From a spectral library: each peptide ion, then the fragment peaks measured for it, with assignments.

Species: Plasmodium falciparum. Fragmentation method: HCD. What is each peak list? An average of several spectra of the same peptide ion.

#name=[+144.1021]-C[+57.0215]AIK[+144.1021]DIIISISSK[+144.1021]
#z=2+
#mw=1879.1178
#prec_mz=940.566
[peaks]
110.072=58
129.102=24
136.076=35
145.108=46 "cleaved tag"
145.114=25
159.092=30
169.098=18
173.129=42
173.517=18
175.108=42
175.118=24
183.113=19
201.124=25
211.010=14
212.103=23
215.140=15
228.184=21
229.119=19
230.113=27
233.128=22
240.135=22
258.194=15
261.124=14
272.162=15
279.146=31
286.141=17
291.216=100 "y1"
305.142=13 "b1"
376.181=21 "b2"
378.249=44 "y2"
388.270=22
389.181=25
394.174=17
448.271=14
465.280=63 "y3"
489.262=27 "b3"
495.291=14 "b6^2"
524.250=35
525.252=37
541.244=13
558.376=17
578.367=15 "y4"
636.330=18
637.336=25
638.337=40
642.887=19 "b9-18^2"
665.397=56 "y5"
675.386=17
707.842=19
717.878=17
737.407=18
761.466=18 "b4"
777.373=18
778.484=30 "y6"
808.449=17
876.503=55 "b5"
891.571=14 "y7"
895.068=16
931.566=22 "prec-18^2"
989.567=29 "b6"
1004.654=16 "y8"
1102.661=28 "b7"
1119.684=18 "y9"
1215.747=21 "b8"
$$$$
Confidence: 0.99

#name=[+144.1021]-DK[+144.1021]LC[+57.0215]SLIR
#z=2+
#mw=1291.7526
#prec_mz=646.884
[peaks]
145.108=3 "cleaved tag"
156.113=2
158.092=4 "y1-17"
175.118=3 "y1"
188.151=2
260.137=2 "b1"
288.202=1 "y2"
291.215=5
323.211=1
329.193=2
357.723=2
401.238=2
401.287=1 "y3"
403.228=2 "b4^2"
404.298=2
432.746=3
437.238=1
437.738=4 "b5-18^2"
446.742=5 "b5^2"
448.230=2
476.226=6
487.261=3
488.319=3 "y4"
489.289=8
490.313=4
494.280=5 "b6-18^2"
497.283=1
503.287=5 "b6^2"
508.314=2 "y7-18^2"
516.317=3
516.818=5
517.319=100 "y7^2"
522.312=1
532.331=5 "b2"
545.831=1
559.827=3 "b7^2"
564.332=4
566.319=2
574.831=5
586.331=4
601.382=4
607.264=2
616.866=6
617.424=2 "a3"
625.386=1
637.879=8 "prec-18^2"
638.376=11 "prec-17^2"
685.399=6
706.334=1
714.439=2
746.435=1
761.434=7 "y6"
816.437=4
861.458=1
874.467=4 "b5-18"
889.528=5
892.477=2 "b5"
953.509=1
977.566=1 "a6"
987.552=2 "b6-18"
1005.562=3 "b6"
1033.630=3 "y7"
1118.642=2 "b7"
1148.654=6
$$$$
Confidence: 0.99

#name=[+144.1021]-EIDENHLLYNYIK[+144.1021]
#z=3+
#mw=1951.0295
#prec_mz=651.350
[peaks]
110.071=13 "H immonium"
136.076=9 "Y immonium"
145.109=13 "cleaved tag"
166.061=5
175.119=7
228.183=5
279.145=3
288.203=7
291.215=27 "y1"
316.210=3
370.172=3
387.199=4
387.273=3 "y2-17"
388.267=4
402.247=3
404.299=19 "y2"
419.197=8
422.256=6
427.710=10
429.294=3
438.285=3
441.707=10 "b6^2"
470.273=4
484.251=3 "b3-18"
498.248=4 "b7^2"
502.263=19 "b3"
515.334=4
515.812=21
535.339=3
541.311=4
544.321=3
554.794=3 "b8^2"
558.336=7
567.365=7 "y3"
597.336=13
600.347=6
603.312=3 "a4"
616.861=3
619.848=3
628.395=6
629.365=6
629.867=100
631.305=8 "b4"
642.358=4
642.857=36
660.386=3
662.325=3
662.399=4
681.408=8 "y4"
688.379=3
698.402=4
701.393=8
705.407=3
744.405=10
745.347=27 "b5"
758.422=5
816.421=5
844.469=9 "y5"
873.448=7
882.407=3 "b6"
929.503=3
939.541=3
957.552=6 "y6"
986.531=5
$$$$
Confidence: 0.99